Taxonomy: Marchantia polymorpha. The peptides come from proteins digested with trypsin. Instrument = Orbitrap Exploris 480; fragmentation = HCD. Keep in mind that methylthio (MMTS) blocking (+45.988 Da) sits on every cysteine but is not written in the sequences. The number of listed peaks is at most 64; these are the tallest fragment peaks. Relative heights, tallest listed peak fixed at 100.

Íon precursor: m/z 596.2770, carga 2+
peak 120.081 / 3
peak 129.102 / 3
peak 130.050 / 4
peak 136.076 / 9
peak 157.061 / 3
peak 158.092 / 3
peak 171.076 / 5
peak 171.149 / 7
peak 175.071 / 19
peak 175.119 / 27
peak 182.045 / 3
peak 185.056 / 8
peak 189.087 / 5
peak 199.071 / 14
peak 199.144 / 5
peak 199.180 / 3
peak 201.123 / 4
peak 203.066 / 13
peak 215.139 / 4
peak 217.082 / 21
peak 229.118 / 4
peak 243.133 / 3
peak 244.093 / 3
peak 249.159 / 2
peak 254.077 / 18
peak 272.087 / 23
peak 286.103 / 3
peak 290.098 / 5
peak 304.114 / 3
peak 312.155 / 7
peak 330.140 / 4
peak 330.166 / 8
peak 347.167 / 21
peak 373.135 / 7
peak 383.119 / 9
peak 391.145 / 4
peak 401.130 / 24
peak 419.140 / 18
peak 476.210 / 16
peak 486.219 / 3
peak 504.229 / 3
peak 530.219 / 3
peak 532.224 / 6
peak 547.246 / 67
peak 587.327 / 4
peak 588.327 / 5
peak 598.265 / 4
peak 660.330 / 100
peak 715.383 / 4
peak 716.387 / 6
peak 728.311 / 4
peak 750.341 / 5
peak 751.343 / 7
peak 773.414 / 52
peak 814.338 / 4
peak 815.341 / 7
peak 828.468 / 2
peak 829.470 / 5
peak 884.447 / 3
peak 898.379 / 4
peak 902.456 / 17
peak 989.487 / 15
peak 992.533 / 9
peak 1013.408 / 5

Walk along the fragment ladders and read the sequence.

The precursor ion at m/z 596.2770 carries charge 2+, so its neutral mass is 1190.539 Da.

y ions: C-terminus first, starting mass water plus a proton (19.018):
y1 175.119: +156.101 = R
y3 347.167: +172.048 = a gap (could be D + G, in either order)
y4 476.210: +129.043 = E
y5 547.246: +71.036 = A
y6 660.330: +113.084 = L/I
y7 773.414: +113.084 = L/I
y8 902.456: +129.042 = E
y9 989.487: +87.031 = S
Delta mass, final y ion to intact peptide (MH+): 202.06 = a gap (could be A + M, or D + S, in either order)

For the b series, read from the N-terminus and start from a proton (1.007):
b2 203.066: +202.059 = a gap (could be A + M, or D + S, in either order)
b3 290.098: +87.032 = S
b4 419.140: +129.042 = E
b5 532.224: +113.084 = L/I

So far the sequence reads [202.059]SELLAE[172.048]R, with masses in place of the unread parts. Mass does not tell L from I, so L stands for either.

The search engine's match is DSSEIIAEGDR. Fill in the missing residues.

- DS: calculated 202.059, observed 202.059
- GD: calculated 172.048, observed 172.048
Calculated mass 1190.542 Da; observed 1190.539 Da.

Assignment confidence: 0.99
Labelled peaks: y6 at 660.330 | y5 at 547.246 | y7 at 773.414 | y1 at 175.119 | b4-H2O at 401.130 | b3-H2O at 272.087 | internal-SE at 217.082 | y3 at 347.167 | a2 at 175.071 | b4 at 419.140 | y8 at 902.456 | y4 at 476.210 | y9 at 989.487 | internal-SE-H2O at 199.071 | b2 at 203.066 | b2-H2O at 185.056 | internal-SEI at 330.166 | internal-AEGD at 373.135 | internal-SEI-H2O at 312.155 | b5 at 532.224 | internal-SE-CO at 189.087 | b3 at 290.098 | a4 at 391.145 | y3-NH3 at 330.140 | internal-EI-CO at 215.139 | y1-NH3 at 158.092 | a5 at 504.229 | internal-SSE at 304.114 | internal-EI at 243.133 | y8-H2O at 884.447 | internal-SSE-H2O at 286.103 | y5-NH3 at 530.219